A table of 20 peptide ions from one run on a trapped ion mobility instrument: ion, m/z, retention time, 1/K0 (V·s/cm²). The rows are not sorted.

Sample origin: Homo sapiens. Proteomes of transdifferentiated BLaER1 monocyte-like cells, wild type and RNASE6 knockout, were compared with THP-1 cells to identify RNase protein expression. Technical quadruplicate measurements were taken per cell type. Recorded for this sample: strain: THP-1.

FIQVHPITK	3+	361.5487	27.2	0.730
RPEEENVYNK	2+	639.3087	7.1	0.924
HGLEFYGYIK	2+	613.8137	51.6	0.942
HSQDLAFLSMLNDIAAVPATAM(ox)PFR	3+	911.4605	92.2	0.988
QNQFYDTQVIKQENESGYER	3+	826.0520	42.6	0.948
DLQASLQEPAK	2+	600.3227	32.8	0.908
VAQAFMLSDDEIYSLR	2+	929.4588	79.2	1.120
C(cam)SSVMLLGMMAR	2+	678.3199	73.5	0.954
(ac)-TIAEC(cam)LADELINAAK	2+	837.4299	88.7	1.106
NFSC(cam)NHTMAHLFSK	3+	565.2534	34.4	0.829
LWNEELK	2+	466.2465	34.0	0.816
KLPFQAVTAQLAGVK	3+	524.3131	68.6	0.826
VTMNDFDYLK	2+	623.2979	63.4	0.927
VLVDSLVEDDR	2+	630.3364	52.2	0.914
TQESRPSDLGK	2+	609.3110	6.6	0.932
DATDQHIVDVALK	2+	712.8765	45.4	0.971
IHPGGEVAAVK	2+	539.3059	10.3	0.860
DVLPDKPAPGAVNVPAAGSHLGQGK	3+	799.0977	47.9	1.116
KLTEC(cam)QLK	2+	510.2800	7.6	0.851
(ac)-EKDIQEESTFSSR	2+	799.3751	25.2	1.011